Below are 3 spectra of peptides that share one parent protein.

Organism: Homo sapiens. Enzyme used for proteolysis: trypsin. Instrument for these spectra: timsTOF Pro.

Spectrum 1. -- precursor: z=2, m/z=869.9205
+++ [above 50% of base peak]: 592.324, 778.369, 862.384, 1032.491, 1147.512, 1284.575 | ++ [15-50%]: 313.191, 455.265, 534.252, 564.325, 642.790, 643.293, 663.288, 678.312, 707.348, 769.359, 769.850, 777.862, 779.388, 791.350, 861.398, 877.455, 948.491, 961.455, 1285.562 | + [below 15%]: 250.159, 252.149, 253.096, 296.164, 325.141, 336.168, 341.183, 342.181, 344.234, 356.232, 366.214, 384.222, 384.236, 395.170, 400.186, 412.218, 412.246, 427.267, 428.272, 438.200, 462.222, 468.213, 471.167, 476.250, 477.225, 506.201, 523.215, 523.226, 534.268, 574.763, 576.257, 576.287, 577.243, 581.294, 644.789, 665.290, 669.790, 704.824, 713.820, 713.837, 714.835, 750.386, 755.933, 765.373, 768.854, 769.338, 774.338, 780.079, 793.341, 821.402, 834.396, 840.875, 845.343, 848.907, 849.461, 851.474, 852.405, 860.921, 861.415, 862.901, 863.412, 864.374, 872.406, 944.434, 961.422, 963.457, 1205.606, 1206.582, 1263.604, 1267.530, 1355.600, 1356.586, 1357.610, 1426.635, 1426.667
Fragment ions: HD internal 253.096, b3-17 296.164, b3 313.191, a4 356.232, b4-18 366.214, b4 384.222, AAHD internal 395.170, a5 427.267, b5 455.265, y3 477.225, y4 534.252, a6 564.325, b6 592.324, y11^2 642.790, y11^2 13C 643.293, y5 663.288, y12-17^2 669.790, y12^2 678.312, y13-18^2 704.824, b7 707.348, y13^2 713.820, a8 750.386, y14-18^2 768.854, y14-17^2 769.338, b15-17^2 774.338, y14^2 777.862, b8 778.369, y6 791.350, y15^2 834.396, y7-17 845.343, a9 849.461, parent-18^2 860.921, parent-17^2 861.398, y7 862.384, b9 877.455, y8-17 944.434, b10 948.491, y8 961.455, y9 1032.491, y10 1147.512, b12 1205.606, y11-17 1267.530, y11 1284.575, y12 1355.600, y13 1426.635
Likeliest peptide: AIQAAHDAVAQEGQC[Propionamide]R
Posterior probability: 99%

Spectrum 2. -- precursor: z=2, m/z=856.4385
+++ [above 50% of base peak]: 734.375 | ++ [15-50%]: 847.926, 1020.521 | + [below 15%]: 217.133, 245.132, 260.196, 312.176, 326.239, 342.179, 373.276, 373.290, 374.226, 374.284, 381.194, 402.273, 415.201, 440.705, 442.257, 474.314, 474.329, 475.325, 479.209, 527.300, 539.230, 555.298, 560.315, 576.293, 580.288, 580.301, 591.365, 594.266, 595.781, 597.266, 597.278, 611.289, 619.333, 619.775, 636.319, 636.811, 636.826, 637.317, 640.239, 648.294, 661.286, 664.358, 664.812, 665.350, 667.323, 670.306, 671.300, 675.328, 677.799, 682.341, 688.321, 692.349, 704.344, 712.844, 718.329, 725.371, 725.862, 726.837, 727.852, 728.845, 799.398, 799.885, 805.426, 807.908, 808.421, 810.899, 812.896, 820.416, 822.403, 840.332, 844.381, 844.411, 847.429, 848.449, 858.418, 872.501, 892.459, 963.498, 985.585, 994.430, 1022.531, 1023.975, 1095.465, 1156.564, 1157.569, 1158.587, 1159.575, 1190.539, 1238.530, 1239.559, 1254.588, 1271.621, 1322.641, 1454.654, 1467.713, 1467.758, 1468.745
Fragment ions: a2 217.133, b2 245.132, y2 260.196, b3 342.179, y3 373.276, y4 474.329, a5 527.300, b5 555.298, b12^2 619.775, y12^2 636.319, y12^2 13C 636.826, b13-18^2 661.286, a6 664.358, b13^2 670.306, b6-17 675.328, b6 692.349, b14-17^2 718.329, y14-18^2 725.371, y14-17^2 725.862, b14^2 726.837, y14^2 734.375, y15-17^2 799.398, y7 805.426, y15^2 807.908, b8 820.416, parent-18^2 847.429, parent-17^2 847.926, y8 892.459, y9 963.498, y10 1020.521, y11 1157.569, b12 1238.530, y12-17 1254.588, y12 1271.621, y14 1467.758
Likeliest peptide: PFPVNHGASSEDTLLK
Posterior probability: 99%

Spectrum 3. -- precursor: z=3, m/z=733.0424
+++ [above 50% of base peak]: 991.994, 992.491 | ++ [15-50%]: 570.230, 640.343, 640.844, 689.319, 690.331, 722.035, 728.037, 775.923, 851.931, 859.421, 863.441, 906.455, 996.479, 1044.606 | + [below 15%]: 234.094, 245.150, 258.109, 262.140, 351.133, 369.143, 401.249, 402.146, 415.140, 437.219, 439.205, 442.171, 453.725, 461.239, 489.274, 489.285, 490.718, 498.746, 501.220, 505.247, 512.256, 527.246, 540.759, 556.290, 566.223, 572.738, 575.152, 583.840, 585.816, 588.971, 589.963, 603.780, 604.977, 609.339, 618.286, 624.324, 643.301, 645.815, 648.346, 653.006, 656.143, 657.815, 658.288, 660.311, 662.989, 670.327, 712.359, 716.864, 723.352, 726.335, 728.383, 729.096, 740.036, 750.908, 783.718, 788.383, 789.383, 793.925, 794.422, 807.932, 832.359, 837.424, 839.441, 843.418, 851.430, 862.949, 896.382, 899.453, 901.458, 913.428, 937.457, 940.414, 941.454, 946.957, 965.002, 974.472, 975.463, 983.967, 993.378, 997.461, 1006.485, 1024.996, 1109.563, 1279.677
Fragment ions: y2 262.140, y9^2 498.746, y5 618.286, y12^2 640.343, y12^2 13C 640.844, y6 689.319, y15^2 775.923, y7 788.383, y8 859.421, y16^2 862.949, y17^2 906.455, b10 975.463, y19^2 991.994, y19^2 13C 992.491, y9 996.479, y10 1109.563, y12 1279.677
Likeliest peptide: TIGNSC[Propionamide]GTIGLIHAVANNQDK
Posterior probability: 99%

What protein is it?
Ubiquitin carboxyl-terminal hydrolase isozyme L1 (UCHL1, P09936).

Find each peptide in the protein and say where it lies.
TIGNSCGTIGLIHAVANNQDK (85-105), AIQAAHDAVAQEGQCR (138-153), PFPVNHGASSEDTLLK (180-195).

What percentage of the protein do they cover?
The sequence coverage is 53 of 223 residues, equal to 24%.